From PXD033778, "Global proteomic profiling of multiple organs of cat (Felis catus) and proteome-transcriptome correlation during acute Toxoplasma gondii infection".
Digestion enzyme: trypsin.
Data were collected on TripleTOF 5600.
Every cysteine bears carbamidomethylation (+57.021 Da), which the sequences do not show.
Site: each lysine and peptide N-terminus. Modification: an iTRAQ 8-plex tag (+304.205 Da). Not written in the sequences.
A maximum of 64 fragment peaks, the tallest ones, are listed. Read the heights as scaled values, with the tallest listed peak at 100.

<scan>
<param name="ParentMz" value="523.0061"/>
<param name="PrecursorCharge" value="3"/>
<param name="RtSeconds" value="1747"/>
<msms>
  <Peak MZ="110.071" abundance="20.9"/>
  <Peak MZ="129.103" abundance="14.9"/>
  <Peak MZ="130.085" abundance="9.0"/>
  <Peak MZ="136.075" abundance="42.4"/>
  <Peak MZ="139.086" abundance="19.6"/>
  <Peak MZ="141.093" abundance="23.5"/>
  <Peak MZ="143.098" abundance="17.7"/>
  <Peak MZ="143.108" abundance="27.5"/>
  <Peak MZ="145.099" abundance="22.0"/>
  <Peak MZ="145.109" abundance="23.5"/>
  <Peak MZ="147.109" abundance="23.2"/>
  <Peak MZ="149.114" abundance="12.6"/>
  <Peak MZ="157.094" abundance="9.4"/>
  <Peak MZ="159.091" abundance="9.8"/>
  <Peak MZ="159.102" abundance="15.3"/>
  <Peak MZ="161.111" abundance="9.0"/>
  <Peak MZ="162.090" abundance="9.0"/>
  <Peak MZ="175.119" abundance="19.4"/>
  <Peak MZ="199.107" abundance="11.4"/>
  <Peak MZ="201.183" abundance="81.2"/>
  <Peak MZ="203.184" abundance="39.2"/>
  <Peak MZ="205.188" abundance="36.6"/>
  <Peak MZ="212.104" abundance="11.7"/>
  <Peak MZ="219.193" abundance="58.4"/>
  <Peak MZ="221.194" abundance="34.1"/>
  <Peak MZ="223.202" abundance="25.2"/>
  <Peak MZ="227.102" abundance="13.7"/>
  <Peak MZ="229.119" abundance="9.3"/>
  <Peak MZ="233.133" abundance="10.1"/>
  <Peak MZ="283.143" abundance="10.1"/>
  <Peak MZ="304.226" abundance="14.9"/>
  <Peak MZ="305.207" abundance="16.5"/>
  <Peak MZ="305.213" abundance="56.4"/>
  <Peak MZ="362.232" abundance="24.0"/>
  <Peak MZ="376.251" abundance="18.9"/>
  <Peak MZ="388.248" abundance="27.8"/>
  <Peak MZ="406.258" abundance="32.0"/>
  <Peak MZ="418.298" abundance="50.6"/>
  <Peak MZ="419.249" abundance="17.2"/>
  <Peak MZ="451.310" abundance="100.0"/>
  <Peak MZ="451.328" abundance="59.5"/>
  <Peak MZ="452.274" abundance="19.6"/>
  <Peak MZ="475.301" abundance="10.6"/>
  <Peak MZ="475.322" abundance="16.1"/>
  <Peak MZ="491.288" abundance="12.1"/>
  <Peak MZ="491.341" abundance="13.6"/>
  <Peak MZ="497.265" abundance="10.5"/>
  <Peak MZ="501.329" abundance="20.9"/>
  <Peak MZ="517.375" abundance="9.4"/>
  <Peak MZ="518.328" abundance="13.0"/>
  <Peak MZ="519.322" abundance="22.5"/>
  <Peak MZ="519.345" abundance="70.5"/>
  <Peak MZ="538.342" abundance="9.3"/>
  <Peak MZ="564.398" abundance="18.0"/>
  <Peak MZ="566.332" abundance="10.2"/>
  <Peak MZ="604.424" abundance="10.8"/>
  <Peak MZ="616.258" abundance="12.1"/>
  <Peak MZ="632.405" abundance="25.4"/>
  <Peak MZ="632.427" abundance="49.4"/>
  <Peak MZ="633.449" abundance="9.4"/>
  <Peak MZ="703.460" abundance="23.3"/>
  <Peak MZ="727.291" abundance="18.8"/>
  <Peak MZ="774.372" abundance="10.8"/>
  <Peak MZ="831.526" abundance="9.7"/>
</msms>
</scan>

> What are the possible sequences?
TLLAQTLAK
Probability: 90%
Alternatives: none found

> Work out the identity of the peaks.
whole tag at 305.213 | b(1) at 406.258 | y(1) at 451.310 | a(2) at 491.341 | b(2)-H2O at 501.329 | b(2) at 519.345 | a(3) at 604.424 | b(3) at 632.427 | b(4) at 703.460 | b(5) at 831.526